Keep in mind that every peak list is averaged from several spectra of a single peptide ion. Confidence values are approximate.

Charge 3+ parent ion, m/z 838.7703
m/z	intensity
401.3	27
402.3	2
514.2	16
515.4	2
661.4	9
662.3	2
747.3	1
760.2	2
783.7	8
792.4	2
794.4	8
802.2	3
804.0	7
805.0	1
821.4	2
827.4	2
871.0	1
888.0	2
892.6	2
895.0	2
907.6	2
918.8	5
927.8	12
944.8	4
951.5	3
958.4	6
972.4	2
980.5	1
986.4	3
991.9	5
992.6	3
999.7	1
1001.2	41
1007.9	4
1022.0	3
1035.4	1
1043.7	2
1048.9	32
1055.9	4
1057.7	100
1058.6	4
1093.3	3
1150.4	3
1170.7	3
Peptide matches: {"HC[+57.0215]GWLAVLAALATGADFVFIPER": 0.90}
Mods: carbamidomethylation on C2; Chemical formula: C117H176N30O30S; Intensity explained: 65%; Bond coverage: 7 of 22; Protein: ATP-dependent 6-phosphofructokinase (pfk1, O42938); Position in protein: 390-412; Residues whose order the peaks leave open: H1-T13, A15-D16, F17-V18, P21-E22
Annotated peaks: 401.3 y3, 402.3 y3 isotope, 514.2 y4, 661.4 y5, 662.3 y5 isotope, 907.6 y7, 927.8 b18++, 991.9 b19-H2O++, 1001.2 b19++, 1057.7 b20++, 1093.3 y9, 1150.4 y10, 1170.7 b22++

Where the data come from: The sample analysed here came from Schizosaccharomyces pombe. Fragmentation: CID. Expect fragment mass errors of up to 0.5 m/z.